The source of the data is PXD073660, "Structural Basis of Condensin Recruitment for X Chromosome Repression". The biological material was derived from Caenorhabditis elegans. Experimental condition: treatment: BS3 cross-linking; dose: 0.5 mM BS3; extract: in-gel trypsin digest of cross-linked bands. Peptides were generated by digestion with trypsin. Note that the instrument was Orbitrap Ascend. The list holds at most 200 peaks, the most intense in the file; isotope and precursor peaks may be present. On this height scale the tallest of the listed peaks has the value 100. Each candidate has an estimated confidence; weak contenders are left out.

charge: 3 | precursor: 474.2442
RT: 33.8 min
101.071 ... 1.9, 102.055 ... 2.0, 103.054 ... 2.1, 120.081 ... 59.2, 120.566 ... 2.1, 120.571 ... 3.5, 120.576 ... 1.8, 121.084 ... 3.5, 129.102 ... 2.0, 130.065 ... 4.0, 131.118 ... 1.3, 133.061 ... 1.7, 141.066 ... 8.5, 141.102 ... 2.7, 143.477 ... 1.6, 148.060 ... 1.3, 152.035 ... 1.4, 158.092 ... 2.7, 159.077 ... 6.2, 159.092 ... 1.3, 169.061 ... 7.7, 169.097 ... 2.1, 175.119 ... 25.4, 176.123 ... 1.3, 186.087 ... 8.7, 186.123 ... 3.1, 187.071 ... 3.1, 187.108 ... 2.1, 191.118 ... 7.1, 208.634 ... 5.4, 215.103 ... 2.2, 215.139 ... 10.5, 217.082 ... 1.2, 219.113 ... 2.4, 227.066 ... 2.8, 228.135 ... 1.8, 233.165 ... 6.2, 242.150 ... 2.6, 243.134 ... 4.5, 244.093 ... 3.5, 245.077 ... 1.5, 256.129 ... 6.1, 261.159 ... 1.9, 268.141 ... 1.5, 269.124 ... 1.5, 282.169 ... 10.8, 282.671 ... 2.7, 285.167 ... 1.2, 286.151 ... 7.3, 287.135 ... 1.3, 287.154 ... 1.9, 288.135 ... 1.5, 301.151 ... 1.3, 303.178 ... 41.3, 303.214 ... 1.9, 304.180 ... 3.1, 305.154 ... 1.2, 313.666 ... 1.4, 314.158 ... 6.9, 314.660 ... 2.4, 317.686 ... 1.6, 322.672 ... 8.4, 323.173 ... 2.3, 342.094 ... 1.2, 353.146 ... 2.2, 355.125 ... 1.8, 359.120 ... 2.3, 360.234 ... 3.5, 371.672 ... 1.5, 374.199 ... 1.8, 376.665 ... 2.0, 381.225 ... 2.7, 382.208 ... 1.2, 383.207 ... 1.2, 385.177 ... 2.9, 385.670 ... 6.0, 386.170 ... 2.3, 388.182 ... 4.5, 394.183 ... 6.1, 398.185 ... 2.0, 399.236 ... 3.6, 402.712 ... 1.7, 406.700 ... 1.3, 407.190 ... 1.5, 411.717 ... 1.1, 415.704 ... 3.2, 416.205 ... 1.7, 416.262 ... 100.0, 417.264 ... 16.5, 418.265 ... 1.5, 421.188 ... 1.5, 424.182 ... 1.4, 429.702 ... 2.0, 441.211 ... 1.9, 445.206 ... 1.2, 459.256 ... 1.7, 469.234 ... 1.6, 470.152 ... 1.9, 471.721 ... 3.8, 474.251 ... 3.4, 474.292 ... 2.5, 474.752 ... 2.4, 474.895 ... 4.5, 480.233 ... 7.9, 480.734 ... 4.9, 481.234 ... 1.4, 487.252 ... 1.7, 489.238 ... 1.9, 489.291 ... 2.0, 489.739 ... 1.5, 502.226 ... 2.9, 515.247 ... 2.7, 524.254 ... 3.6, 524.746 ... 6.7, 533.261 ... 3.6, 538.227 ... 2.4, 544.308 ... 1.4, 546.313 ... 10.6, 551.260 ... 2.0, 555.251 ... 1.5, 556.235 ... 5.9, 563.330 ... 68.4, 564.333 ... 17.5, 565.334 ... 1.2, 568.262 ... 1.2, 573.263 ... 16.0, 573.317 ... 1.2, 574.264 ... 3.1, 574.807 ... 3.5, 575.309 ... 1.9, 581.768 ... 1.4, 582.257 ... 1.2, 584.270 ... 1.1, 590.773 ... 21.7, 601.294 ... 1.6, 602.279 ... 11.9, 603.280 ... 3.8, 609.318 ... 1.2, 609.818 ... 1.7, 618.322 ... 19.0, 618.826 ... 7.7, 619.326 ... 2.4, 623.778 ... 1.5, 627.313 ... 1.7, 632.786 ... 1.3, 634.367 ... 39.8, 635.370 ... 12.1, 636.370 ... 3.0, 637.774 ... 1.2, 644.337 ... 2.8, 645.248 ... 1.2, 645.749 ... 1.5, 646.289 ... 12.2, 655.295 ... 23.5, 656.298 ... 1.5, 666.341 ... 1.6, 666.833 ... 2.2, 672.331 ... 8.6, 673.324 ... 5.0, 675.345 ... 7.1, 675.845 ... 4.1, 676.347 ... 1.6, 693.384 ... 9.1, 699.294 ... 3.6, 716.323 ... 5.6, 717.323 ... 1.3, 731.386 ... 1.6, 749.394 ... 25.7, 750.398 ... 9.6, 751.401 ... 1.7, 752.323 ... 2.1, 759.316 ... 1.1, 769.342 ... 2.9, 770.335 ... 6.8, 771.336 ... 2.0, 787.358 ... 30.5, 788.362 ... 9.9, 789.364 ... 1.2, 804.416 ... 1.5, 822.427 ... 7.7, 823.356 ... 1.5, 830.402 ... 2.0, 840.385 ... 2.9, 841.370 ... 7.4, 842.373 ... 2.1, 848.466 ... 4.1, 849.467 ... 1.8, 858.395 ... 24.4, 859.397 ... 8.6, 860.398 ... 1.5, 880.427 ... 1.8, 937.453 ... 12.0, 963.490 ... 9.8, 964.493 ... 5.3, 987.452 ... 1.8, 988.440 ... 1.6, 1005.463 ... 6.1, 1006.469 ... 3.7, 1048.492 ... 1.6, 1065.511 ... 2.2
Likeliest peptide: ANSK[Carbamidomethyl]DVDAFLQR (very likely, 90%)
Modifications: carbamidomethylation on K4
Chemical formula: C60H97N19O21
Theoretical neutral mass: 1419.7106 Da
Backbone bonds with an ion: 11 of 11
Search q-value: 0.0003
Fragment matches: 175.119 [y1], 303.178 [y2], 416.262 [y3], 208.634 [y3²⁺], 563.330 [y4], 282.169 [y4²⁺], 634.367 [y5], 317.686 [y5²⁺], 749.394 [y6], 848.466 [y7], 963.490 [y8], 574.807 [y9²⁺], 618.322 [y10²⁺], 675.345 [y11²⁺], 186.087 [b2], 573.263 [b5], 287.135 [b5²⁺], 672.331 [b6], 787.358 [b7], 394.183 [b7²⁺], 858.395 [b8], 429.702 [b8²⁺], 1005.463 [b9], 285.167 [y2-H2O], 286.151 [y2-NH3], 399.236 [y3-NH3], 731.386 [y6-H2O], 609.318 [y10-H2O²⁺], 666.341 [y11-H2O²⁺], 666.833 [y11-NH3²⁺], 169.061 [b2-NH3], 441.211 [b4-NH3], 555.251 [b5-H2O], 556.235 [b5-NH3], 769.342 [b7-H2O], 770.335 [b7-NH3], 385.177 [b7-H2O²⁺], 385.670 [b7-NH3²⁺], 840.385 [b8-H2O], 841.370 [b8-NH3], 421.188 [b8-NH3²⁺], 987.452 [b9-H2O], 988.440 [b9-NH3], 551.260 [b10-NH3²⁺], 158.092 [a2], 644.337 [a6], 830.402 [a8], 159.077 [internal DA-CO], 187.071 [internal DA], 187.108 [internal DV-CO], 191.118 [internal AF-CO], 215.103 [internal DV], 219.113 [internal AF], 233.165 [internal FL-CO], 242.150 [internal LQ], 261.159 [internal FL], 301.151 [internal K[Carbamidomethyl]D], 388.182 [internal SK[Carbamidomethyl]D], 487.252 [internal SK[Carbamidomethyl]DV], 502.226 [internal NSK[Carbamidomethyl]D], 515.247 [internal K[Carbamidomethyl]DVD], 101.071 [imm(Q)], 120.081 [imm(F)], 176.123 [y1 isotope], 282.671 [y4²⁺ isotope], 287.154 [y2-NH3 isotope], 304.180 [y2 isotope], 386.170 [b7-NH3²⁺ isotope], 417.264 [y3 isotope], 418.265 [y3 2nd isotope], 564.333 [y4 isotope], 565.334 [y4 2nd isotope], 574.264 [b5 isotope], 575.309 [y9²⁺ isotope], 609.818 [y10-H2O²⁺ isotope], 618.826 [y10²⁺ isotope], 619.326 [y10²⁺ 2nd isotope], 635.370 [y5 isotope], 636.370 [y5 2nd isotope], 675.845 [y11²⁺ isotope], 676.347 [y11²⁺ 2nd isotope], 750.398 [y6 isotope], 751.401 [y6 2nd isotope], 771.336 [b7-NH3 isotope], 788.362 [b7 isotope], 789.364 [b7 2nd isotope], 842.373 [b8-NH3 isotope], 849.467 [y7 isotope], 859.397 [b8 isotope], 860.398 [b8 2nd isotope], 964.493 [y8 isotope], 1006.469 [b9 isotope]